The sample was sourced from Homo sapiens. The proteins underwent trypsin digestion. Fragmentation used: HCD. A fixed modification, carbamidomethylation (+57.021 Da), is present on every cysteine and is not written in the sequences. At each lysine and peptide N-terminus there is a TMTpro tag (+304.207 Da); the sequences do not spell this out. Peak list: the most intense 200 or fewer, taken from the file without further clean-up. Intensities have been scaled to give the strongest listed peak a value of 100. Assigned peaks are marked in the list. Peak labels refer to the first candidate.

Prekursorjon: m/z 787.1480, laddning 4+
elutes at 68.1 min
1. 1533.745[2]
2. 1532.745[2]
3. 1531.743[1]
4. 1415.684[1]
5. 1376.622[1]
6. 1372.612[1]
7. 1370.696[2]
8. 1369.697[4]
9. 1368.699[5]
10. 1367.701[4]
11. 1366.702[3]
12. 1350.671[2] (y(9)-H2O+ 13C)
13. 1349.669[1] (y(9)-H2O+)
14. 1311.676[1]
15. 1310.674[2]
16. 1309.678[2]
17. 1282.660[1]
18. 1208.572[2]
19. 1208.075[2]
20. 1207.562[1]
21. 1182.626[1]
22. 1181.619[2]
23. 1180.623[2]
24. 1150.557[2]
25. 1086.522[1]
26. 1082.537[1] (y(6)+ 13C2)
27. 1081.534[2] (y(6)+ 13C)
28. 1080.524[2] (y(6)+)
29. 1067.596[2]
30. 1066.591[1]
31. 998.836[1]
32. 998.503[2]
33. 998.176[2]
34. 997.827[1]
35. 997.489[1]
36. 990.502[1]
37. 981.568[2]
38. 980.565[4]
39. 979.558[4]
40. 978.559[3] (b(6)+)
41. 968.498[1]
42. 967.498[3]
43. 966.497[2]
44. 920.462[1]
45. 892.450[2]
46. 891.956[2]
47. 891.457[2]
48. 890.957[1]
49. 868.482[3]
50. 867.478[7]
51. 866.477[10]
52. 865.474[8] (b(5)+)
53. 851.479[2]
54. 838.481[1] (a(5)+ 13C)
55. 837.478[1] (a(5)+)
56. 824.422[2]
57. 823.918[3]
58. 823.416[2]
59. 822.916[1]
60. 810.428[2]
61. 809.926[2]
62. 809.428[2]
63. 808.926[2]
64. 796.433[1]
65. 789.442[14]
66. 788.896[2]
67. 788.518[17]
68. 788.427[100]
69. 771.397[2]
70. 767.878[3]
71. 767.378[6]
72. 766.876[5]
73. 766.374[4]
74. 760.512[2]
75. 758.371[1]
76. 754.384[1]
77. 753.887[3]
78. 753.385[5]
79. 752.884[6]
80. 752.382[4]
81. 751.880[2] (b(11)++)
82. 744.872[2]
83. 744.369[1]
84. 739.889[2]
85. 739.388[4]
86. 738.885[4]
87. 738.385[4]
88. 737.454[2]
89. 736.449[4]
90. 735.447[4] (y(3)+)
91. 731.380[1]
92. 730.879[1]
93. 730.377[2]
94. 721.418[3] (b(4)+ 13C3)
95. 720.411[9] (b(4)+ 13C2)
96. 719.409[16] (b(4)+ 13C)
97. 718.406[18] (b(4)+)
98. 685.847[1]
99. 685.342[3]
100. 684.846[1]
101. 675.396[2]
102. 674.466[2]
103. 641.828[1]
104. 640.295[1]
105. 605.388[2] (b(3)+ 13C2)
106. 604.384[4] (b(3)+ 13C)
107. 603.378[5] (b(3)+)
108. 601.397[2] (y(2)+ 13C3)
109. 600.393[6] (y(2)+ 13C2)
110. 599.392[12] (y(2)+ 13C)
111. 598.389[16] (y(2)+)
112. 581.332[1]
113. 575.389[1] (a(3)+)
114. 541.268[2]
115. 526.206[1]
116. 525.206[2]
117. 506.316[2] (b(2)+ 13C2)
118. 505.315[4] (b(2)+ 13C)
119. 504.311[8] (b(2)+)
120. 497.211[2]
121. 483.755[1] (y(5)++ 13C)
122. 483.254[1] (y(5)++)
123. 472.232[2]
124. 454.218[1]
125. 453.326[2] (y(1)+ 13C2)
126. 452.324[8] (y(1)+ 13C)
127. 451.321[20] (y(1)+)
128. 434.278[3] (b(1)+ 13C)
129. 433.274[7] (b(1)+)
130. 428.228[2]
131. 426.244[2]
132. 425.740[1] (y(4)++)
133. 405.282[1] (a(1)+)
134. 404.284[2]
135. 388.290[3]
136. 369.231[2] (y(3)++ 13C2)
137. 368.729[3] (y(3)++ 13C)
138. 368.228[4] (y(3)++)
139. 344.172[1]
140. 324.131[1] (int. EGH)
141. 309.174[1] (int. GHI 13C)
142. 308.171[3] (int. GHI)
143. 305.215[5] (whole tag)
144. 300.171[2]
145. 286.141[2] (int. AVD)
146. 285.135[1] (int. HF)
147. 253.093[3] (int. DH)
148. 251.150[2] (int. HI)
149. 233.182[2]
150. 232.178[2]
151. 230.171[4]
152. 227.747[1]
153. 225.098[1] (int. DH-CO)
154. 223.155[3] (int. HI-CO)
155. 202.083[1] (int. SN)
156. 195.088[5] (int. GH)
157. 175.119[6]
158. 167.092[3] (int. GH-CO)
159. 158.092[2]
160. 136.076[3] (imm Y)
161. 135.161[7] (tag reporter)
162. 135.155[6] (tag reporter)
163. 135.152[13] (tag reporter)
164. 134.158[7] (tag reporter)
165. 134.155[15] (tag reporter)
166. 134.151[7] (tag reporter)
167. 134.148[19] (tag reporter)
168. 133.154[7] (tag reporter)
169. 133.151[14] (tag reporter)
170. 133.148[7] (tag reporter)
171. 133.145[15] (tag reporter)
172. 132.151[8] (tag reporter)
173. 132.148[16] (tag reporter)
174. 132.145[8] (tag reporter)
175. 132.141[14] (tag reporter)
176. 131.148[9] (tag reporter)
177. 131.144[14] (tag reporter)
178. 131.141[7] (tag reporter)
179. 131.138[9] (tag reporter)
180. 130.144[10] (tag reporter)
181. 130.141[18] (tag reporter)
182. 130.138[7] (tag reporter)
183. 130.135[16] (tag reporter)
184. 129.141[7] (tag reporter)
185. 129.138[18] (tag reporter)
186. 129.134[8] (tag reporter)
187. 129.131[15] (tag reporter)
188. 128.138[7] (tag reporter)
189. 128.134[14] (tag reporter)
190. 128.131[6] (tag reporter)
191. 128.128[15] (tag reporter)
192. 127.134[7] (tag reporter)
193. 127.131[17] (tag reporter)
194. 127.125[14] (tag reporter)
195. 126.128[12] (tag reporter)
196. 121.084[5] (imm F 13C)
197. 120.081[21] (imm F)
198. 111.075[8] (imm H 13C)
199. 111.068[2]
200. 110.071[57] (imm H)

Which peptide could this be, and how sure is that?
QAVDFLSNEGHIYSTVDDDHFK (99%)

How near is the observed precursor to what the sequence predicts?
The error is -0.6 ppm, given a calculated m/z of 787.1485.

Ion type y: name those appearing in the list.
y1, y2, y3, y4, y5 and y6.